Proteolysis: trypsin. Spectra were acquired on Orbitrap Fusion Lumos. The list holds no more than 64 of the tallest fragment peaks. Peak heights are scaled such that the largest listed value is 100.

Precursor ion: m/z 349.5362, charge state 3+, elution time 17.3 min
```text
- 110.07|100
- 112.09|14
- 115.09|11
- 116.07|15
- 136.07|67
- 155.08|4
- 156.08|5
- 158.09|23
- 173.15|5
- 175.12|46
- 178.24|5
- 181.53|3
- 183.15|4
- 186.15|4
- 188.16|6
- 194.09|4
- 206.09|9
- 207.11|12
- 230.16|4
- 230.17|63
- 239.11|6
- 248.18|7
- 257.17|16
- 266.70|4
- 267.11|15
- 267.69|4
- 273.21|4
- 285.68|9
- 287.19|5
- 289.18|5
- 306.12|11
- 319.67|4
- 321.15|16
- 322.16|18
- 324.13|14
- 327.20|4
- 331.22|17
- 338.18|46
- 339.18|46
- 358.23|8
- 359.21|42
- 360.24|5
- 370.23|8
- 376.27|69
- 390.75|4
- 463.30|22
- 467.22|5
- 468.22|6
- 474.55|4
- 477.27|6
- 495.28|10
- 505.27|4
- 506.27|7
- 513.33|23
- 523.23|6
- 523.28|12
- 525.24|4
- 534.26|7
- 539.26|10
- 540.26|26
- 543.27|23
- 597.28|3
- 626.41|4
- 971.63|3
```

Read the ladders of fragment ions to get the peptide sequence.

The precursor, m/z 349.5362 with charge state 3+, has neutral mass 1045.587 Da.

With water plus a proton (19.018) as the starting point, the y ladder from the C-terminus reads:
y1 376.27: +357.25 = K(+229.16)
y2 513.33: +137.06 = H
y3 626.41: +113.08 = L/I
Gap from the last y ion to MH+: 420.18 = a stretch that the mass alone does not identify

b series (read from the N-terminus; start 1.007, a proton):
b2 267.11: +266.10 = possibly E + H (order not shown)
b3 324.13: +57.02 = G
b5 534.26: +210.13 = possibly L/I + P (order not shown)
Subtract the last b ion from the whole peptide (MH+, less water): 494.32 = possibly H + K(+229.16) (order not shown)

Across the two ladders, b 324.13 to the complement of y 626.41: 97.06 = P

These steps get as far as <266.10>GPLHK[+229.1629], leaving the gaps open. Leu and Ile weigh the same, so both are written L.

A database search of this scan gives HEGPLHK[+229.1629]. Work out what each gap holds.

Gap 266.10 -> HE (266.102)
Calculated mass 1045.587 Da; observed 1045.587 Da.

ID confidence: 95%
Annotated peaks:
mz,ion
376.27,y1+ +K[+229.1629]
513.33,y2+ +H
257.17,y2++
626.41,y3+ +L
390.75,y5++ +GP
267.11,b2+ +HE
324.13,b3+ +G
534.26,b5+ +PL
306.12,b3-H2O+
239.11,a2+
506.27,a5+
110.07,immonium H
230.17,intact tag